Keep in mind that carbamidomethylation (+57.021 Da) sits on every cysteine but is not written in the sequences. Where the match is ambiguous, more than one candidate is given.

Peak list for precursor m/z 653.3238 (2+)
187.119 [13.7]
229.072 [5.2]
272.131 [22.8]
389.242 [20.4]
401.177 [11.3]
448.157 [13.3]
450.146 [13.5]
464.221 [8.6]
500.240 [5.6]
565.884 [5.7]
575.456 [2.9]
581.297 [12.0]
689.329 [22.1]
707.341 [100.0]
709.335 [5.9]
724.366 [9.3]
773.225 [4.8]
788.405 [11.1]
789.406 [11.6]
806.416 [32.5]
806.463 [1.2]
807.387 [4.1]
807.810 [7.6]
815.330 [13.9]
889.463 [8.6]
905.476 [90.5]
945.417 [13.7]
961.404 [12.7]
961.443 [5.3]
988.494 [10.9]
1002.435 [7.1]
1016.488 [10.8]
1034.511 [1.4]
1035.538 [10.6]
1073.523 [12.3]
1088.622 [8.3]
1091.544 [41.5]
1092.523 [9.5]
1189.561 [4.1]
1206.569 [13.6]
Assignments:
707.341 → y6
905.476 → y8
1091.544 → y10
806.416 → y7
689.329 → y6-H2O
389.242 → y3
1206.569 → y11
1073.523 → y10-H2O
581.297 → b6-H2O
788.405 → y7-H2O
1016.488 → y9-H2O
500.240 → b5
1189.561 → y11-NH3
1034.511 → y9
Putative peptide: VDGEVVCSAELK
Match probability: 0.99
Lower-ranked matches: none close
PTMs: only the fixed ones | Calculated mass: 1304.6282 Da | Mass error: +3.7 ppm | Observed mass: 1304.633 Da

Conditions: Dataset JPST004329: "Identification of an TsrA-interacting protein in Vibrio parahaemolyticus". The proteins had been digested by trypsin.